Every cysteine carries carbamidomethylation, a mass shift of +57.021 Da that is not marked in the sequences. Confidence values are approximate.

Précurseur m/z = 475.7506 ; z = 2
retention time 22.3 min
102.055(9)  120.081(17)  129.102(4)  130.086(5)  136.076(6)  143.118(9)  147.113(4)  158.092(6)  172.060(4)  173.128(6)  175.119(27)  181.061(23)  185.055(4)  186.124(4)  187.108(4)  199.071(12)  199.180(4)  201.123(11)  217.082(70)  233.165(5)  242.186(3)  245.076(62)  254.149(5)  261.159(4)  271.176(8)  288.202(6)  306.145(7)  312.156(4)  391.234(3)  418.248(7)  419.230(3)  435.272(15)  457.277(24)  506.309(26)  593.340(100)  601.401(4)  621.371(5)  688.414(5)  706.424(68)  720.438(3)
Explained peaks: y_1 +R 175.12, y_2 +I 288.20, y_3 +F 435.27, y_4 +A 506.31, y_5 +S 593.34, y_6 +L 706.42, b_2 +DE 245.08, y_1-17 158.09, y_2-17 271.18, y_3-17 418.25, y_6-18 688.41, a_2 217.08, internal LS-28 173.13, internal LS 201.12, internal FI-28 233.17, internal FI 261.16, internal SAF 306.15, internal LSAF 419.23, immonium E 102.06, immonium F 120.08
Hits:
* DELSAFIR	99%
Calculated monoisotopic mass: 949.4869 Da
Bonds covered: 6 of 7
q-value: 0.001
Order not fixed by the main ion series: D1-E2

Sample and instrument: Recorded for this sample: organism: Mus musculus infected with Toxoplasma gondii; material: serum; treatment: infection with T. gondii RH tachyzoites; time: 60 h post-infection; extract: immunoprecipitation with anti-ESA mouse serum, SDS-PAGE. Protease: trypsin. Mass spectrometer: Q Exactive HF.